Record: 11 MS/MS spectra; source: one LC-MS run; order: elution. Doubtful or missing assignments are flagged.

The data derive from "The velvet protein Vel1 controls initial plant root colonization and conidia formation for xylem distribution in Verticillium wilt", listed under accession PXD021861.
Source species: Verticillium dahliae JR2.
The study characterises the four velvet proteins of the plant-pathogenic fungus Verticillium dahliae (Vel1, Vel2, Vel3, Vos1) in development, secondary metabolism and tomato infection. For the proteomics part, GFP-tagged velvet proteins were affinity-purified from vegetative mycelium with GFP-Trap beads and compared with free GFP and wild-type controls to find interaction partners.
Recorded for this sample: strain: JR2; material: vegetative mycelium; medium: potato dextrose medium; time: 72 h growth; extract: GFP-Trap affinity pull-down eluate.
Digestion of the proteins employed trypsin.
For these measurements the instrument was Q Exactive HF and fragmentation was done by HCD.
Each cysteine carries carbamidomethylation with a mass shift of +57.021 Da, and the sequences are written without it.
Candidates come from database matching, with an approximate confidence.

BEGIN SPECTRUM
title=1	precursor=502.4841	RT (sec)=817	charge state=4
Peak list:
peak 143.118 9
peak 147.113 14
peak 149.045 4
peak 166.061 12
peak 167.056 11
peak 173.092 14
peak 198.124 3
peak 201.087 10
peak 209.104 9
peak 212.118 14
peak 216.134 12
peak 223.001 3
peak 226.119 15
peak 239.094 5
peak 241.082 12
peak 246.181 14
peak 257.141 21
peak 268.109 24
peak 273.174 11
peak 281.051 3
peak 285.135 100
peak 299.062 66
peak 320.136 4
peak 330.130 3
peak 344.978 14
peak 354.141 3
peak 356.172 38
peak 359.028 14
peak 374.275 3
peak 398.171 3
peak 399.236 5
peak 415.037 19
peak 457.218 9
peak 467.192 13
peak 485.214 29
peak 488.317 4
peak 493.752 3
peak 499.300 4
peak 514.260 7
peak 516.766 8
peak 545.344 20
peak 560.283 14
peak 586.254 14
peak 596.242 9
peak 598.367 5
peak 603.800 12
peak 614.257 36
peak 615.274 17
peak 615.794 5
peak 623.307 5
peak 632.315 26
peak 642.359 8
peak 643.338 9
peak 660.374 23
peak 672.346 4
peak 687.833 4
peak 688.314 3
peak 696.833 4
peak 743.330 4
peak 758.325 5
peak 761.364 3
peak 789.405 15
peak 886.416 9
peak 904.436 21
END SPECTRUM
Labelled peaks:
147.113 y1
246.181 y2
374.275 y3
488.317 y4
545.344 y5
273.174 y5²⁺
660.374 y6
789.405 y7
904.436 y8
516.766 y9²⁺
560.283 y10²⁺
603.800 y11²⁺
632.315 y12²⁺
696.833 y13²⁺
761.364 y14²⁺
285.135 b2
356.172 b3
485.214 b4
614.257 b5
643.338 y6-NH3
886.416 y8-H2O
623.307 y12-H2O²⁺
687.833 y13-H2O²⁺
688.314 y13-NH3²⁺
596.242 b5-H2O
257.141 a2
457.218 a4
173.092 internal AE-CO
198.124 internal SK-H2O
201.087 internal AE
209.104 internal HA
216.134 internal SK
330.130 internal AEE
399.236 internal GNKV
467.192 internal HAEE
Plausible peptides:
  FHAEEEGSSKDEN(+0.98)GNKVK via the M+1 peak - probable

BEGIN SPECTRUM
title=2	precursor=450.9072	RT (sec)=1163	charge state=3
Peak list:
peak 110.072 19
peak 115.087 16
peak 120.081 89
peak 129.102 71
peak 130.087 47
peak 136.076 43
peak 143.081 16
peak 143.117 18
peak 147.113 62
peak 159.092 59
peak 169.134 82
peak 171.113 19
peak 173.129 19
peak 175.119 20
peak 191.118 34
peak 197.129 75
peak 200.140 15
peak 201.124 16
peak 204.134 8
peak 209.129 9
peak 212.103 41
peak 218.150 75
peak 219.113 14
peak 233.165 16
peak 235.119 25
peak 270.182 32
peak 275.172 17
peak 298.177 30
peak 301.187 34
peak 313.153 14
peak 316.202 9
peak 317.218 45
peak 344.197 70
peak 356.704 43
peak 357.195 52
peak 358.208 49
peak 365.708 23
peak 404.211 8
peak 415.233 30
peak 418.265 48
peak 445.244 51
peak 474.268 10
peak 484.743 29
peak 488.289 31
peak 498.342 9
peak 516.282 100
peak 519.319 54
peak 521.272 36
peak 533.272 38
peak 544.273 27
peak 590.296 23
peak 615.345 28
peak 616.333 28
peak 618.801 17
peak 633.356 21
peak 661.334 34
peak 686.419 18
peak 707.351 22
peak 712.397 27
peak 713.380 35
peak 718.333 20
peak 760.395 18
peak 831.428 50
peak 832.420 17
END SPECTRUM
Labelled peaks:
147.113 y1
204.134 y2
301.187 y3
358.208 y4
521.272 y5
707.351 y6
544.273 b6
129.102 y1-H2O
130.087 y1-NH3
136.076 immonium Y
159.092 immonium W
Plausible peptides:
  TKGDAAVWYGPGK via the M+1 peak - probable

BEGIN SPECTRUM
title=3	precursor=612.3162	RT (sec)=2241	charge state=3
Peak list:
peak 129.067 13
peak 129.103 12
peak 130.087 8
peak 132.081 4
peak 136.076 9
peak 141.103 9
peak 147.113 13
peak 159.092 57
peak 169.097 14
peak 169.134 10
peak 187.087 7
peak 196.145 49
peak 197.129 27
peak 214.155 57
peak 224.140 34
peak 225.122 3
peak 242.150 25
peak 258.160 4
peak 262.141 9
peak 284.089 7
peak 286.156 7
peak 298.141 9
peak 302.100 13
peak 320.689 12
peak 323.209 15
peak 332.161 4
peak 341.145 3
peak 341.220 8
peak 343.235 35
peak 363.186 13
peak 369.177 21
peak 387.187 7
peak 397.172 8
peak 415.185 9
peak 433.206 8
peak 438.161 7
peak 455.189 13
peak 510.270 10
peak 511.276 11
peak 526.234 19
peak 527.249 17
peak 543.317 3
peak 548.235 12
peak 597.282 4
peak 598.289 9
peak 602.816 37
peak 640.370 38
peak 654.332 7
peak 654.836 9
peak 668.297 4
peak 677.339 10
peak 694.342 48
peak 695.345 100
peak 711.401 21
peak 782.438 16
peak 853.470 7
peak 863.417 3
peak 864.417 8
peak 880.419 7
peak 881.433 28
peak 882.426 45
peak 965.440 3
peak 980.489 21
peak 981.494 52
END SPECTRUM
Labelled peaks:
147.113 y1
343.235 y3
543.317 y5
640.370 y6
320.689 y6²⁺
711.401 y7
782.438 y8
853.470 y9
654.332 y14²⁺
302.100 b3
415.185 b4
129.103 y1-H2O
130.087 y1-NH3
511.276 y11-NH3²⁺
284.089 b3-H2O
397.172 b4-H2O
387.187 a4
654.836 y14²⁺ iso1
Plausible peptides:
  EGDILPN(+0.98)GANAAAPAEPVK - favoured
  EGDILPNGAN(+0.98)AAAPAEPVK - outside chance

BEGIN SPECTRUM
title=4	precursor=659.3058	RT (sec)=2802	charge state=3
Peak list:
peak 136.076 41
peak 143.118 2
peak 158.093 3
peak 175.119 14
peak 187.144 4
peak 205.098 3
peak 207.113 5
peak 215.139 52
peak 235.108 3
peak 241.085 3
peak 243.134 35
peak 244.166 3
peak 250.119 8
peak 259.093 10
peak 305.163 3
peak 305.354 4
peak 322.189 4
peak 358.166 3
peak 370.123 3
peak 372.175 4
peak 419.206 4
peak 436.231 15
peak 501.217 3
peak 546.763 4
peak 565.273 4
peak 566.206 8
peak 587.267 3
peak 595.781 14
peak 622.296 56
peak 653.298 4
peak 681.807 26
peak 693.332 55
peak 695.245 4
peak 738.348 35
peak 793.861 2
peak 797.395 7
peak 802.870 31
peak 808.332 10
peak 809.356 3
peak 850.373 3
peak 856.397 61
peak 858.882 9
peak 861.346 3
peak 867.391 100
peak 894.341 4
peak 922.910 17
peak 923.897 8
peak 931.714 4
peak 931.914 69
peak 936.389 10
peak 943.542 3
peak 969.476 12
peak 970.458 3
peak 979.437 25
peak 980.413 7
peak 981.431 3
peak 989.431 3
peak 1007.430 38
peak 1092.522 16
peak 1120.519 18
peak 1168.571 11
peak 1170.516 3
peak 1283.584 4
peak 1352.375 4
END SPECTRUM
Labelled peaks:
175.119 y1
322.189 y2
436.231 y3
565.273 y4
622.296 y5
693.332 y6
856.397 y7
969.476 y8
1168.571 y10
653.298 y11²⁺
681.807 y12²⁺
738.348 y13²⁺
802.870 y14²⁺
867.391 y15²⁺
931.914 y16²⁺
243.134 b2
372.175 b3
501.217 b4
808.332 b7
936.389 b8
1007.430 b9
1120.519 b10
1283.584 b11
158.093 y1-NH3
305.163 y2-NH3
419.206 y3-NH3
793.861 y14-H2O²⁺
858.882 y15-NH3²⁺
922.910 y16-H2O²⁺
989.431 b9-H2O
215.139 a2
979.437 a9
1092.522 a10
207.113 internal YA-CO
235.108 internal YA
259.093 internal EE
136.076 immonium Y
Plausible peptides:
  IEEELGDQAIYAGENFR + a sodium ion in place of a proton (+21.982 Da) (site open) - probable

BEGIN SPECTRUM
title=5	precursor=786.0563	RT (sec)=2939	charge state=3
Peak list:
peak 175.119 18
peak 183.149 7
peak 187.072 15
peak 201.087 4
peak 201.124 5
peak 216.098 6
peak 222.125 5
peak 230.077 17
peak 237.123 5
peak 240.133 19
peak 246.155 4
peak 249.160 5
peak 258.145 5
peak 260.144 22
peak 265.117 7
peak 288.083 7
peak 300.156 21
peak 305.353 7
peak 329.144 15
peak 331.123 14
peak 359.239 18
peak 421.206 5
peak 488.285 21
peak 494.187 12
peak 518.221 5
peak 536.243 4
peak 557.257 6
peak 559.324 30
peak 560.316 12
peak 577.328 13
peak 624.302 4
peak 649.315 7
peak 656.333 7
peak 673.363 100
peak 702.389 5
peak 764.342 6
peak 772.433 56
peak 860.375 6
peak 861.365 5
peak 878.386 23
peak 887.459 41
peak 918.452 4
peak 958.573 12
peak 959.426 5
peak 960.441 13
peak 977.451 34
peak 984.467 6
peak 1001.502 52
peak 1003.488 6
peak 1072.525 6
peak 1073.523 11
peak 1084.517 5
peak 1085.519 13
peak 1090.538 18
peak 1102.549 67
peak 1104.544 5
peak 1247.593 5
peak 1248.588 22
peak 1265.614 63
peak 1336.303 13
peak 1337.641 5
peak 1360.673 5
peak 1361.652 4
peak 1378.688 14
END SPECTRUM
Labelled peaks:
175.119 y1
246.155 y2
359.239 y3
488.285 y4
559.324 y5
673.363 y6
772.433 y7
887.459 y8
1001.502 y9
1102.549 y10
1265.614 y11
1378.688 y12
258.145 b2
421.206 b3
536.243 b4
649.315 b5
764.342 b6
878.386 b7
977.451 b8
1090.538 b9
656.333 y6-NH3
984.467 y9-NH3
1084.517 y10-H2O
1085.519 y10-NH3
1247.593 y11-H2O
1248.588 y11-NH3
624.302 y11-H2O²⁺
1360.673 y12-H2O
1361.652 y12-NH3
1104.544 y19-H2O²⁺
240.133 b2-H2O
518.221 b4-H2O
860.375 b7-H2O
861.365 b7-NH3
960.441 b8-NH3
1072.525 b9-H2O
1073.523 b9-NH3
1337.641 b11-NH3
201.087 internal AE
216.098 internal TN
230.077 internal DN
237.123 internal YT-CO
265.117 internal YT
329.144 internal DNV
331.123 internal TND
494.187 internal YTND
Plausible peptides:
  EKYDIDNVLYTNDVNAELAR via the M+1 peak - favoured
  Q(+0.98)KYDIDNVLYTNDVNAELAR via the M+1 peak - outside chance

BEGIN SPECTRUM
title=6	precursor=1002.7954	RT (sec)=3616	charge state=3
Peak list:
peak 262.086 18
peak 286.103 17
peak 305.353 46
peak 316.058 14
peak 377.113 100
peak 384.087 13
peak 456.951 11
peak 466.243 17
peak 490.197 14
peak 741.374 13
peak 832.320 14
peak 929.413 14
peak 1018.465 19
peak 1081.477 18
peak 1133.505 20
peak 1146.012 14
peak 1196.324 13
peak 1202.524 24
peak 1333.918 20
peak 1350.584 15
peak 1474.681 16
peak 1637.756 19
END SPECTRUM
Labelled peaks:
466.243 y3
741.374 y5
1018.465 y7
1133.505 y8
1081.477 y17²⁺
1146.012 y18²⁺
1202.524 y19²⁺
262.086 b2
377.113 b3
490.197 b4
Plausible peptides:
  TCDLLLESIDAHYNEVN(+0.98)NYQFYQR - favoured

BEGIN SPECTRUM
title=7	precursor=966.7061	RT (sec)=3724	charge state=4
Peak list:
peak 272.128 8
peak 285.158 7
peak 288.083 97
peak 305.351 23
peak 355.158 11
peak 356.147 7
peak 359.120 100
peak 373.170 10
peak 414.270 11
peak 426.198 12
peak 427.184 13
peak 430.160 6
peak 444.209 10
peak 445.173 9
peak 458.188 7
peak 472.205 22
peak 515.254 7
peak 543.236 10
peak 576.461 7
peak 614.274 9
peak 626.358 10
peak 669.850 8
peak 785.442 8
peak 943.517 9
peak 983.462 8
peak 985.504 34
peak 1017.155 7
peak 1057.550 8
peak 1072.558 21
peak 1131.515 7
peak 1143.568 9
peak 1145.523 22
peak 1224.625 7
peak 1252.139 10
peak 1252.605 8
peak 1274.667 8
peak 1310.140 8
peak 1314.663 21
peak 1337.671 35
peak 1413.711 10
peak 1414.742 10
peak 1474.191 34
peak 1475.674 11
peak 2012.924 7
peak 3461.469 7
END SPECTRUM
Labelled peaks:
414.270 y4
785.442 y8
943.517 y10
1072.558 y11
1143.568 y21²⁺
1252.605 y23²⁺
1310.140 y24²⁺
983.462 y27³⁺
1017.155 y28³⁺
288.083 b3
359.120 b4
472.205 b5
543.236 b6
614.274 b7
444.209 a5
373.170 internal Q(+0.98)DK
445.173 internal PTMD
Plausible peptides:
  DGDAIAAAETPTMDAFSQ(+0.98)DKEHFVELEASSNAVGLPK via the M+1 peak - favoured
  DGDAIAAAETPTMDAFSQDKEHFVELEASSNAVGLPK via the M+2 peak - outside chance

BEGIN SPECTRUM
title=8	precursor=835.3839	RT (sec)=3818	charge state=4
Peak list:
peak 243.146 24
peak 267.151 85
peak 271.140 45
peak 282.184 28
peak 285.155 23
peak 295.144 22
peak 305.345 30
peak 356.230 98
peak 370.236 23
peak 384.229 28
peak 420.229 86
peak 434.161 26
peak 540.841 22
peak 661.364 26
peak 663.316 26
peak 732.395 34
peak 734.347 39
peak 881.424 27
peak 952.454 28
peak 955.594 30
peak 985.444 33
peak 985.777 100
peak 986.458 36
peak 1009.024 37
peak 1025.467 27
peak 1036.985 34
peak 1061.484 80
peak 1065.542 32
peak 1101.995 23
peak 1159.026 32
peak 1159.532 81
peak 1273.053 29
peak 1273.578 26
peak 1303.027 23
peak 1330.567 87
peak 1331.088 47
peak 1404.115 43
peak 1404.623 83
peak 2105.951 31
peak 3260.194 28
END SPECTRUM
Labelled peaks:
420.229 y3
663.316 y5
734.347 y6
881.424 y7
952.454 y8
1101.995 y18²⁺
1159.532 y19²⁺
1273.578 y21²⁺
1331.088 y22²⁺
1404.623 y23²⁺
985.777 y24³⁺
1061.484 y27³⁺
271.140 b4
384.229 b5
243.146 a4
356.230 a5
267.151 internal FF-CO
295.144 internal FF
Plausible peptides:
  GVGGIFFDDLDETEKDREN(+0.98)TFAFAQDCLK - outside chance

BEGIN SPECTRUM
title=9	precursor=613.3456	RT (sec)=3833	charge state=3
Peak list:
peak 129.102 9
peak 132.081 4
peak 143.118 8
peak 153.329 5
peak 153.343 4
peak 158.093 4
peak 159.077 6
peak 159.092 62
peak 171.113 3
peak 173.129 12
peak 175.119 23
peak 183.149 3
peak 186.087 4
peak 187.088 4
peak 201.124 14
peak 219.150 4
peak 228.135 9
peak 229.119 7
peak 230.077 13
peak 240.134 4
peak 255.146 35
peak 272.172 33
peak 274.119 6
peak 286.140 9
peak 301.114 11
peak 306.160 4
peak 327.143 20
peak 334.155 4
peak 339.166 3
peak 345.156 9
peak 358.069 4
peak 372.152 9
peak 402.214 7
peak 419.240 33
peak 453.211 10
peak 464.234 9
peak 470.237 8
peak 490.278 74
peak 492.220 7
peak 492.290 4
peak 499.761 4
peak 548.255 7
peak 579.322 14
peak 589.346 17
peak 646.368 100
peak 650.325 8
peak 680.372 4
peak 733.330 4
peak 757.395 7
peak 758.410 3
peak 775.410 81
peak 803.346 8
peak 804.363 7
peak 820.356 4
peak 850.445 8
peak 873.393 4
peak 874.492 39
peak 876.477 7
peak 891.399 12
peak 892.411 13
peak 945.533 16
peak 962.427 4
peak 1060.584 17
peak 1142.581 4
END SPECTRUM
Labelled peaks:
175.119 y1
650.325 y5
850.445 y7
1060.584 y9
579.322 y10²⁺
186.087 b2
470.237 b5
680.372 b7
874.492 b9
453.211 b5-NH3
158.093 a2
159.092 immonium W
Plausible peptides:
  QGANVPLPPLTVWTSTR via the M+1 peak - probable

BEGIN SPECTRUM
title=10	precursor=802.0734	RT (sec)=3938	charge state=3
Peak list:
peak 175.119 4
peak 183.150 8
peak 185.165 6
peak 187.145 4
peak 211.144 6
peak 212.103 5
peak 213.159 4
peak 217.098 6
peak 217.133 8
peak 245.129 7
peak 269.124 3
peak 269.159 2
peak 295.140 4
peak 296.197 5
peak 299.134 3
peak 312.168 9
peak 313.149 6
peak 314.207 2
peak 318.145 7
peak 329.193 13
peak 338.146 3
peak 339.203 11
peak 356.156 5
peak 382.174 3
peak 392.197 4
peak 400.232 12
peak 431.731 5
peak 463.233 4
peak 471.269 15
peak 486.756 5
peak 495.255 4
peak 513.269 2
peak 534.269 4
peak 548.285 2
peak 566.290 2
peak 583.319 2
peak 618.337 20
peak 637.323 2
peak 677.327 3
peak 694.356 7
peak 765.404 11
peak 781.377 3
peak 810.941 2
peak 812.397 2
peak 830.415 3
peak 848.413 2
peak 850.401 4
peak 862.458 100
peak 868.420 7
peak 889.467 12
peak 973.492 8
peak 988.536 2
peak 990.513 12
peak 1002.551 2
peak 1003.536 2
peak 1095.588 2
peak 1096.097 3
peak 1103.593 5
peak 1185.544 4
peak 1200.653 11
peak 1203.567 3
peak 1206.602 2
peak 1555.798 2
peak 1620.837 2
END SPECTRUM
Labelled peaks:
175.119 y1
329.193 y3
400.232 y4
471.269 y5
618.337 y6
765.404 y7
862.458 y8
431.731 y8²⁺
990.513 y9
1103.593 y10
1200.653 y11
1555.798 y15
848.413 b9
1203.567 b13
312.168 y3-NH3
973.492 y9-NH3
217.098 b2-H2O
318.145 b3-H2O
830.415 b9-H2O
1185.544 b13-H2O
183.150 internal PL-CO
211.144 internal PL
212.103 internal PN
217.133 internal PF-CO
245.129 internal PF
269.124 internal GPN
299.134 internal PNS
313.149 internal TPGG
339.203 internal PLQ
356.156 internal GPNS
392.197 internal PFF
463.233 internal PFFA
513.269 internal PGGTSI
534.269 internal PFFAA
Plausible peptides:
  FSTPGGTSIGPNSPLQPFFAAPGR via the M+1 peak - probable

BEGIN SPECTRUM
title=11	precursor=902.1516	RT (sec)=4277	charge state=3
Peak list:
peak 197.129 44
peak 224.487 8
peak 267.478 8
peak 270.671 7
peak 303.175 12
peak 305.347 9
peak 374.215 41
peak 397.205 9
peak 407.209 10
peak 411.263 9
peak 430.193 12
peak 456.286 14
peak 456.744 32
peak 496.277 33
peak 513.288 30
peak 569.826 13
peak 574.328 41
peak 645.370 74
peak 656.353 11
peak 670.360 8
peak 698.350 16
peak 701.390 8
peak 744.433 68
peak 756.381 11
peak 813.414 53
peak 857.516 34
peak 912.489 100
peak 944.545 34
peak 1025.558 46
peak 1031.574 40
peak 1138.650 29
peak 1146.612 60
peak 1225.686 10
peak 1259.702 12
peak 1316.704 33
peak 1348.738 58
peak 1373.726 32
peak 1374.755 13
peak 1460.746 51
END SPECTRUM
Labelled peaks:
701.390 y12²⁺
1316.704 y23²⁺
912.489 b9
456.744 b9²⁺
1025.558 b10
513.288 b10²⁺
496.277 internal PLPTS
Plausible peptides:
  ADIKAGDQILNYYGPLPTSELLRR via the M+1 peak - outside chance